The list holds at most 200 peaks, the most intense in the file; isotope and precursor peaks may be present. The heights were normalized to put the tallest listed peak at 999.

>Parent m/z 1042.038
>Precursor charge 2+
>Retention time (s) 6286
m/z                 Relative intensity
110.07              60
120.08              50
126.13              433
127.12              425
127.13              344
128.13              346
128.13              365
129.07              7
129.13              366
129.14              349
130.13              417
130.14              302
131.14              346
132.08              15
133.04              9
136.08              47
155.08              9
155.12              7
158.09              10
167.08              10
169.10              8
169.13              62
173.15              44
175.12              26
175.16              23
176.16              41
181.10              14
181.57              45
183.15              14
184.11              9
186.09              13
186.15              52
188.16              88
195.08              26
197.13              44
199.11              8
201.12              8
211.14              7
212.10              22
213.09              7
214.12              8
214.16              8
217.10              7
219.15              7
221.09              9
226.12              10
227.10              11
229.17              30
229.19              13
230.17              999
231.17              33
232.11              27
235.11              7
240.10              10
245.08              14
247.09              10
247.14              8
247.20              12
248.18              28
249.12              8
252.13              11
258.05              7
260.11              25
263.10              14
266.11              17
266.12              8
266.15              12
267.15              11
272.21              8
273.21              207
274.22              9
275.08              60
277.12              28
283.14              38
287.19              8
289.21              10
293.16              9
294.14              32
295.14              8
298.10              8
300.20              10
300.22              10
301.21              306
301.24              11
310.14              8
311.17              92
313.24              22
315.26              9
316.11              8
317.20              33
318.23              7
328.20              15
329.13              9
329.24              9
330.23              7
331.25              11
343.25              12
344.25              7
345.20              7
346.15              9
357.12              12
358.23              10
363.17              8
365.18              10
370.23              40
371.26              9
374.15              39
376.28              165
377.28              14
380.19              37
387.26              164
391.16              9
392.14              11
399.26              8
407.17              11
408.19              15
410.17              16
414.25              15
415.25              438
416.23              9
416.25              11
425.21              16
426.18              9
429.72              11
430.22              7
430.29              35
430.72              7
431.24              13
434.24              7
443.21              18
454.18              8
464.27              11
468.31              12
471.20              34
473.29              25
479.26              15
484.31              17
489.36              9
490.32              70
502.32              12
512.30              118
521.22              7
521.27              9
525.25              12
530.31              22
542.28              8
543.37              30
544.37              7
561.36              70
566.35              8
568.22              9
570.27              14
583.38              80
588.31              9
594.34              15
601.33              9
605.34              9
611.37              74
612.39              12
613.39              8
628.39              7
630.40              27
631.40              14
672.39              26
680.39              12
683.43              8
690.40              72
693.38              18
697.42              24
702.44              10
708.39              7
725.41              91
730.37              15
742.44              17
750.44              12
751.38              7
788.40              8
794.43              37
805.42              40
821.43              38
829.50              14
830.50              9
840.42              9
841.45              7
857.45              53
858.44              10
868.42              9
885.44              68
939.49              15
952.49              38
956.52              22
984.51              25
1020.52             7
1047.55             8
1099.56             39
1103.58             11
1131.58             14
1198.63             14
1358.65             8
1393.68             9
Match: [TMT6plex]-ANPVNC[Carbamidomethyl]VFFDEANK[TMT6plex]
Reliability: 99%
Chemical formula: C87[13C]8H145N21[15N]2O27S
Monoisotopic mass: 2082.0610 Da
Explained intensity: 80%
Backbone bonds with an ion: 13 of 13
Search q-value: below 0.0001
Organism: Mus musculus
Measured neutral mass: 2082.061 Da
Fragment assignments:
- 230.17: tag ion
- 415.25: b2
- 126.13: reporter
- 127.12: reporter
- 130.13: reporter
- 129.13: reporter
- 128.13: reporter
- 129.14: reporter
- 131.14: reporter
- 128.13: reporter
- 127.13: reporter
- 301.21: b1
- 130.14: reporter
- 273.21: a1
- 376.28: y1
- 387.26: a2
- 512.30: b3
- 311.17: NPV internal
- 725.41: b5
- 583.38: a4
- 611.37: b4
- 690.40: y4
- 561.36: y3
- 490.32: y2
- 885.44: b6
- 169.13: PV-CO internal
- 275.08: NC[Carbamidomethyl] internal
- 857.45: a6
- 120.08: imm. F
- 197.13: PV internal
- 805.42: y5
- 374.15: VNC[Carbamidomethyl] internal
- 1099.56: y7
- 952.49: y6
- 471.20: PVNC[Carbamidomethyl] internal
- 231.17: tag ion isotope
- 232.11: C[Carbamidomethyl]V-CO internal
- 672.39: y4-H2O
- 473.29: y2-NH3
- 260.11: C[Carbamidomethyl]V internal
- 984.51: b7
- 697.42: a5
- 212.10: NP internal
- 956.52: a7
- 484.31: a3
- 425.21: NPVN internal
- 410.17: FFD internal
- 594.34: b4-NH3
- 263.10: FD internal
- 570.27: PVNC[Carbamidomethyl]V internal
- 1198.63: y8
- 377.28: y1 isotope
- 1131.58: b8
- 245.08: DE internal
- 186.09: AN internal
- 407.17: C[Carbamidomethyl]VF internal
- 392.14: FDE internal
- 267.15: FF-CO internal
- 1103.58: a8
- 416.25: b2 isotope
- 158.09: AN-CO internal
- 247.09: NC[Carbamidomethyl]-CO internal
- 1393.68: b10
- 868.42: b6-NH3
- 133.04: imm. C(cam)
- 184.11: NP-CO internal
- 274.22: a1 isotope
- 1358.65: y9
- 788.40: y5-NH3
- 298.10: DEA-H2O internal
- 316.11: DEA internal
- 247.14: VF internal
- 214.12: VN internal
- 295.14: FF internal
- 219.15: VF-CO internal
- 235.11: FD-CO internal
- 521.22: NC[Carbamidomethyl]VF internal
- 708.39: b5-NH3

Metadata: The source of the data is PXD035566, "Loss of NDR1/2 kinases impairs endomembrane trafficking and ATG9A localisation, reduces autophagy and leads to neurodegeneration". Sampled organism(s): Mus musculus. The sample: strain: C57BL/6J background; material: hippocampus; time: postnatal day 20; extract: total proteome (phospho-enrichment flow-through), high-pH reversed-phase fraction; tmt mix: 5 control and 5 Ndr1/2 double knockout hippocampi; fraction: high-pH fraction 4. Digestion enzyme: trypsin. Fragment spectra were generated by HCD and measured on Orbitrap Eclipse.